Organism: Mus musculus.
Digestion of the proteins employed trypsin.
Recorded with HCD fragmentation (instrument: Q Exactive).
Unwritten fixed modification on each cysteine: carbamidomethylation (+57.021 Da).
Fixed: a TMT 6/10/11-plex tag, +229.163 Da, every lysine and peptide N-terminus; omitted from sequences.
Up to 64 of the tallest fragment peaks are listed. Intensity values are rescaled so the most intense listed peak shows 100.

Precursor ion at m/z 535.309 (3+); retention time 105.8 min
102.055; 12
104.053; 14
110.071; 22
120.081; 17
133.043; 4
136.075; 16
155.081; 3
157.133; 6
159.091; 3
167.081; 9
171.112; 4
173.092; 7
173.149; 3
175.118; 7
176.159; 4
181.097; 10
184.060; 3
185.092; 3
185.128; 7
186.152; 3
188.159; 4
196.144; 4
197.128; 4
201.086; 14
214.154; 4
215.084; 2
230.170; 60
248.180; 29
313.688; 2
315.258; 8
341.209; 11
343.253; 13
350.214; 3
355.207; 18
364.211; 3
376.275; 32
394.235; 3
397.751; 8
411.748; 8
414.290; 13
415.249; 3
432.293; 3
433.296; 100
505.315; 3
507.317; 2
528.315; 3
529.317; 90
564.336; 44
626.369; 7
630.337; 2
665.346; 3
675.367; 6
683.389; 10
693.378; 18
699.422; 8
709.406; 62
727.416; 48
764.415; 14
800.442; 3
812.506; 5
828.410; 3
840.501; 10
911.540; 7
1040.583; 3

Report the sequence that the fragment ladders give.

With m/z 535.309 and charge 3+, the precursor has a neutral mass of 1602.905 Da.

The y series goes from the C-terminus, and its starting value is water plus a proton (19.018):
y1 376.275: +357.257 = K(+229.16)
y2 433.296: +57.021 = G
y3 564.336: +131.040 = M
y4 693.378: +129.042 = E
y5 764.415: +71.037 = A
Interval from the last y ion to the full peptide (MH+): 839.50 = a gap, left open

b series read N-terminus first; origin at a proton (1.007):
b1 343.253: +342.246 = L/I with the terminal +229.16
b2 414.290: +71.037 = A
b3 529.317: +115.027 = D
b4 626.369: +97.052 = P
b5 727.416: +101.047 = T
b6 840.501: +113.085 = L/I
b7 911.540: +71.039 = A
b8 1040.583: +129.043 = E
Between the last b ion and the whole peptide (MH+ - H2O): 545.32 = a gap, left open

Match: IADPTLAEMGK, calculated mass 1602.906 Da. The steps do not tell L from I, so the letters chosen there are not shown by the ladders.

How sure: 99%
Identified fragments:
433.296,y2
529.317,b3
709.406,b5-H2O
230.170,whole tag
727.416,b5
564.336,y3
376.275,y1
693.378,y4
104.053,imm(M)
764.415,y5
201.086,internal AE
414.290,b2
343.253,b1
102.055,imm(E)
840.501,b6
315.258,a1
699.422,a5
911.540,b7
626.369,b4
173.092,internal AE-CO
185.128,internal LA
675.367,y4-H2O
157.133,internal LA-CO
812.506,a6
1040.583,b8